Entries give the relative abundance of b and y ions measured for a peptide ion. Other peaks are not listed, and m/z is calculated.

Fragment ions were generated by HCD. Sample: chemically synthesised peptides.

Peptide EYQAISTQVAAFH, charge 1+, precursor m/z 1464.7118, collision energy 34
1) 1044.547 = 4 y10
2) 1020.500 = 11 b9
3) 973.510 = 4 y9
4) 921.431 = 7 b8
5) 860.426 = 20 y8
6) 773.394 = 16 y7
7) 692.325 = 11 b6
8) 672.346 = 9 y6
9) 605.293 = 46 b5
10) 544.288 = 24 y5
11) 492.209 = 100 b4
12) 445.219 = 39 y4
13) 421.172 = 57 b3
14) 374.182 = 22 y3
15) 303.145 = 46 y2
16) 293.113 = 4 b2
17) 156.077 = 79 y1

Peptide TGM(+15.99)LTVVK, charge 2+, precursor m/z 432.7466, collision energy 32
1) 763.438 = 43 y7
2) 706.417 = 36 y6
3) 619.312 = 2 b6
4) 559.381 = 78 y5
5) 520.244 = 5 b5
6) 446.297 = 53 y4
7) 419.196 = 8 b4
8) 382.223 = 5 y7(2+)
9) 353.712 = 9 y6(2+)
10) 345.250 = 27 y3
11) 306.112 = 28 b3
12) 246.181 = 63 y2
13) 159.076 = 60 b2
14) 147.113 = 100 y1

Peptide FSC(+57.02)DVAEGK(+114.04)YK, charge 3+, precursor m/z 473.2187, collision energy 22
1) 908.484 = 3 y7
2) 809.415 = 30 y6
3) 738.378 = 79 y5
4) 680.271 = 33 b6
5) 635.790 = 27 y10(2+)
6) 609.336 = 100 y4
7) 609.234 = 60 b5
8) 592.274 = 21 y9(2+)
9) 552.314 = 21 y3
10) 510.165 = 29 b4
11) 405.211 = 14 y6(2+)
12) 369.693 = 16 y5(2+)
13) 310.176 = 16 y2
14) 305.171 = 16 y4(2+)
15) 276.661 = 6 y3(2+)
16) 235.108 = 10 b2
17) 147.113 = 12 y1

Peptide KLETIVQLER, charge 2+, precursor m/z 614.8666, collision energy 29
1) 1100.631 = 61 y9
2) 1054.614 = 2 b9
3) 987.547 = 100 y8
4) 925.572 = 1 b8
5) 858.504 = 47 y7
6) 757.457 = 21 y6
7) 684.429 = 3 b6
8) 644.373 = 36 y5
9) 585.361 = 5 b5
10) 545.304 = 13 y4
11) 472.277 = 3 b4
12) 417.246 = 5 y3
13) 371.229 = 9 b3
14) 304.162 = 3 y2
15) 242.186 = 11 b2
16) 175.119 = 13 y1

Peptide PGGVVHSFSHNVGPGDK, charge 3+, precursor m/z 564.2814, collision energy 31
1) 1281.597 = 9 y12
2) 1144.538 = 23 y11
3) 1057.506 = 14 y10
4) 910.438 = 20 y9
5) 868.431 = 11 b9
6) 823.406 = 14 y8
7) 797.392 = 100 y16(2+)
8) 781.399 = 11 b8
9) 772.866 = 14 b16(2+)
10) 768.881 = 31 y15(2+)
11) 740.371 = 3 y14(2+)
12) 715.352 = 9 b15(2+)
13) 690.836 = 29 y13(2+)
14) 686.347 = 37 y7
15) 641.302 = 57 y12(2+)
16) 638.315 = 17 b13(2+)
17) 634.331 = 6 b7
18) 609.804 = 17 b12(2+)
19) 572.773 = 26 y11(2+)
20) 572.304 = 37 y6
21) 560.270 = 54 b11(2+)
22) 547.299 = 17 b6
23) 529.257 = 9 y10(2+)
24) 503.249 = 14 b10(2+)
25) 473.235 = 71 y5
26) 455.723 = 9 y9(2+)
27) 434.719 = 3 b9(2+)
28) 416.214 = 34 y4
29) 412.206 = 23 y8(2+)
30) 410.240 = 26 b5
31) 391.203 = 9 b8(2+)
32) 319.161 = 6 y3
33) 317.669 = 23 b7(2+)
34) 311.171 = 46 b4
35) 274.153 = 17 b6(2+)
36) 262.140 = 11 y2
37) 212.103 = 34 b3
38) 155.081 = 29 b2
39) 147.113 = 51 y1

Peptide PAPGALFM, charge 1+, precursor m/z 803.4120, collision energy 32
1) 706.359 = 7 y7
2) 654.361 = 10 b7
3) 635.322 = 100 y6
4) 507.293 = 28 b6
5) 394.208 = 30 b5
6) 323.171 = 11 b4
7) 297.127 = 9 y2
8) 266.150 = 1 b3
9) 169.097 = 10 b2

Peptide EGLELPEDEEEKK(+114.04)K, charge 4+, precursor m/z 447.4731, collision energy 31
1) 1148.543 = 5 y8
2) 1019.500 = 10 y7
3) 904.473 = 4 y6
4) 775.431 = 7 y5
5) 679.844 = 2 y10(2+)
6) 646.388 = 7 y4
7) 639.335 = 2 b6
8) 623.302 = 100 y9(2+)
9) 574.775 = 34 y8(2+)
10) 542.282 = 6 b5
11) 517.346 = 10 y3
12) 510.254 = 26 y7(2+)
13) 452.740 = 5 y6(2+)
14) 429.198 = 19 b4
15) 415.870 = 40 y9(3+)
16) 389.251 = 10 y2
17) 388.219 = 2 y5(2+)
18) 323.698 = 2 y4(2+)
19) 300.155 = 15 b3
20) 187.071 = 8 b2
21) 147.113 = 4 y1

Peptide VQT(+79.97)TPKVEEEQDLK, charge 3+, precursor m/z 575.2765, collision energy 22
1) 989.479 = 6 y8
2) 890.410 = 23 y7
3) 834.412 = 10 b7
4) 812.877 = 67 y13(2+)
5) 761.368 = 23 y6
6) 748.848 = 64 y12(2+)
7) 735.344 = 16 b6
8) 732.816 = 100 b12(2+)
9) 675.303 = 15 b11(2+)
10) 658.341 = 67 y11(2+)
11) 632.325 = 14 y5
12) 607.817 = 70 y10(2+)
13) 546.752 = 13 b9(2+)
14) 503.282 = 6 y4
15) 495.243 = 13 y8(2+)
16) 482.231 = 15 b8(2+)
17) 417.710 = 7 b7(2+)
18) 409.148 = 15 b3
19) 260.197 = 92 y2
20) 228.134 = 94 b2
21) 147.113 = 19 y1

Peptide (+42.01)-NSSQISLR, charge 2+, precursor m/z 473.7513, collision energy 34
1) 790.442 = 56 y7
2) 703.410 = 50 y6
3) 616.378 = 65 y5
4) 488.319 = 99 y4
5) 375.235 = 100 y3
6) 331.125 = 3 b3
7) 288.203 = 16 y2
8) 244.093 = 16 b2
9) 175.119 = 51 y1

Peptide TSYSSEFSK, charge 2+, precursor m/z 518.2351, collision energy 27
1) 934.415 = 24 y8
2) 847.383 = 100 y7
3) 684.320 = 62 y6
4) 597.288 = 17 y5
5) 510.256 = 3 y4
6) 467.711 = 2 y8(2+)
7) 439.182 = 1 b4
8) 424.195 = 13 y7(2+)
9) 381.213 = 7 y3
10) 352.150 = 2 b3
11) 234.145 = 4 y2
12) 189.087 = 38 b2
13) 147.113 = 3 y1